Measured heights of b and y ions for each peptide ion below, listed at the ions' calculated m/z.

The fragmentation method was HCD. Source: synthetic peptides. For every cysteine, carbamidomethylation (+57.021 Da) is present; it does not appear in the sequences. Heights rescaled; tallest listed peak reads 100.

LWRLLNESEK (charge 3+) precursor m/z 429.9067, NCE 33
147.113 30 y1
228.640 3 b3^2
276.155 9 y2
285.182 2 b4^2
300.171 3 b2
363.187 21 y3
456.272 16 b3
492.230 8 y4
494.775 25 y8^2
569.356 16 b4
571.304 1 b9^2
587.814 100 y9^2
606.273 16 y5
682.440 5 b5
719.357 3 y6
796.483 3 b6
832.441 3 y7

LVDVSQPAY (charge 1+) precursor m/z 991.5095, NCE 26
182.081 2 y1
213.160 11 b2
253.118 10 y2
328.187 51 b3
350.171 100 y3
427.255 46 b4
478.230 18 y4
514.287 21 b5
565.262 8 y5
642.346 68 b6
664.330 2 y6
779.357 3 y7
810.436 12 b8

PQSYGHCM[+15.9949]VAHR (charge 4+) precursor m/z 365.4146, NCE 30
156.593 16 y2^2
175.119 60 y1
192.111 6 y3^2
226.119 23 b2
241.645 2 y4^2
309.474 4 y7^3
312.178 89 y2
313.151 10 b3
328.481 2 y8^3
335.651 8 b6^2
382.836 2 y9^3
383.215 100 y3
395.178 7 y6^2
415.666 44 b7^2
463.708 11 y7^2
476.214 1 b4
482.283 35 y4
489.184 13 b8^2
492.219 25 y8^2
533.235 4 b5
573.750 7 y9^2
617.266 2 y10^2
629.319 7 y5
670.294 9 b6
789.349 15 y6

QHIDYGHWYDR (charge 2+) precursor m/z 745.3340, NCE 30
175.119 38 y1
266.125 29 b2
290.146 5 y2
379.209 9 b3
453.209 8 y3
612.775 8 y9^2
639.289 24 y4
681.305 26 y10^2
776.347 18 y5
833.369 53 y6
996.432 75 y7
1111.459 100 y8
1224.543 69 y9

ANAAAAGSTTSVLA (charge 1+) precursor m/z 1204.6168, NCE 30
257.124 67 b3
328.162 97 b4
399.199 100 b5
470.236 94 b6
527.257 63 b7
614.289 71 b8
715.337 29 b9

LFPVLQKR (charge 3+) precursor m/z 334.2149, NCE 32
175.119 34 y1
261.160 2 b2
272.682 2 y4^2
303.214 9 y2
322.216 4 y5^2
370.742 19 y6^2
431.272 21 y3
544.357 100 y4
643.425 67 y5
740.478 8 y6

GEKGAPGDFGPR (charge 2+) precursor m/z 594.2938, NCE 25
187.071 4 b2
315.166 6 b3
329.193 2 y3
372.188 8 b4
373.185 2 y7^2
443.225 63 b5
476.262 31 y4
501.262 67 y10^2
565.783 3 y11^2
648.310 3 y6
712.326 16 b8
745.363 100 y7
816.400 13 y8
859.394 1 b9
873.421 62 y9
1001.516 3 y10

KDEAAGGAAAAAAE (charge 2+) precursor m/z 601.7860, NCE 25
148.060 37 y1
219.098 70 y2
290.135 15 y3
361.172 7 y4
373.172 1 b3
386.185 5 b9^2
421.704 32 b10^2
432.209 4 y5
444.209 4 b4
457.222 100 b11^2
492.741 88 b12^2
503.246 3 y6
515.246 9 b5
528.259 18 b13^2
572.267 2 b6
629.289 1 b7
688.326 2 y9
700.326 5 b8
771.363 8 b9
842.400 16 b10
913.437 29 b11
984.474 41 b12
1055.512 11 b13

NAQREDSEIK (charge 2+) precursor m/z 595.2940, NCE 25
147.113 36 y1
186.087 2 b2
260.197 64 y2
465.699 11 b8^2
470.247 2 b4
476.271 30 y4
502.754 3 y8^2
522.241 3 b9^2
538.273 3 y9^2
591.298 3 y5
599.290 5 b5
714.317 36 b6
720.341 3 y6
801.349 2 b7
930.391 100 b8
1004.501 3 y8
1043.475 46 b9

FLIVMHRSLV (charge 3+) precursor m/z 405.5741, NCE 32
118.086 5 y1
231.170 1 y2
261.160 8 b2
306.185 20 y5^2
371.705 19 y6^2
374.244 3 b3
421.239 17 y7^2
474.303 17 y4
477.781 9 y8^2
534.323 3 y9^2
611.362 51 y5
742.403 100 y6
841.471 66 y7
954.555 4 y8